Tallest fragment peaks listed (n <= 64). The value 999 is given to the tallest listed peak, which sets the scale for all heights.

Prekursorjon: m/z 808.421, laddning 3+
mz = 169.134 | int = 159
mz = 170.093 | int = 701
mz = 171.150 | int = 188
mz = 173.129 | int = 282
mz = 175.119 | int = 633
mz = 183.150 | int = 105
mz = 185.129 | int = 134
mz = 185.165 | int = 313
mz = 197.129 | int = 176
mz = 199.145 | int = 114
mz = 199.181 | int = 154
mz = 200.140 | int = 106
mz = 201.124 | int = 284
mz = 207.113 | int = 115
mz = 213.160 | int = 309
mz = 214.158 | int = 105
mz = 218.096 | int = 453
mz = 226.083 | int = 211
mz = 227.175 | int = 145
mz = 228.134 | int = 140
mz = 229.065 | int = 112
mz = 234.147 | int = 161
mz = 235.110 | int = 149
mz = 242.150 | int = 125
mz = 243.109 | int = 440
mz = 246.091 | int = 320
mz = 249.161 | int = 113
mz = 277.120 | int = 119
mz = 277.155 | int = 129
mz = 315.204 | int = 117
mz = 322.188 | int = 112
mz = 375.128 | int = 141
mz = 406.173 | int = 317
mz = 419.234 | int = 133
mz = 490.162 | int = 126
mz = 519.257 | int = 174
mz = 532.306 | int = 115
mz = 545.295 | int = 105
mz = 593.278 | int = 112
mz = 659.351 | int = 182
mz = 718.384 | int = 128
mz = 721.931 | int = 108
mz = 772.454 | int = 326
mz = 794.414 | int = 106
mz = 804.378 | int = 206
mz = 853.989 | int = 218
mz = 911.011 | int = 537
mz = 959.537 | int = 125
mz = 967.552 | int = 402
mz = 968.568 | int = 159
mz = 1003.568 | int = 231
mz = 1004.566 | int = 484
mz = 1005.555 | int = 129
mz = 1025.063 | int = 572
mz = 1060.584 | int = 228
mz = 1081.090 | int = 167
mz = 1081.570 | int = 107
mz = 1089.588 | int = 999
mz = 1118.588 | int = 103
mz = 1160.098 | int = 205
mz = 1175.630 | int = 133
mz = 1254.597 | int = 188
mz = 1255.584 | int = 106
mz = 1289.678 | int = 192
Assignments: 1089.588 y19^2, 175.119 y1, 1025.063 y18^2, 911.011 y16^2, 218.096 a2, 967.552 y17^2, 772.454 y14^2, 246.091 b2, 1060.584 y10, 853.989 y15^2, 228.134 GIG internal, 490.162 b4, 229.065 b2-17, 721.931 y13^2
Shortlist:
1) NMEDLNYTIIRPAIVYGIGDR, fairly high
Theoretical neutral mass: 2422.2315 Da | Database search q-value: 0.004 | Organism: Bombyx mori | Observed mass: 2422.241 Da | Order taken from the database: N1-M2, I9-R11, P12-D20

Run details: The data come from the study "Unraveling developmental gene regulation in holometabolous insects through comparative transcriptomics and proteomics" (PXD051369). The biological source of the sample is Bombyx mori. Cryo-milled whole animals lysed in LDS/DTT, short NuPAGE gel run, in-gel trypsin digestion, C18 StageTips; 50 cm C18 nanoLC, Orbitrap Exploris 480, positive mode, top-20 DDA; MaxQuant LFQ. Experimental condition: material: whole animal; time: egg, freshly laid (white); stage: egg. Cleavage enzyme: trypsin. Spectra were acquired by HCD fragmentation; the instrument was Orbitrap Exploris 480.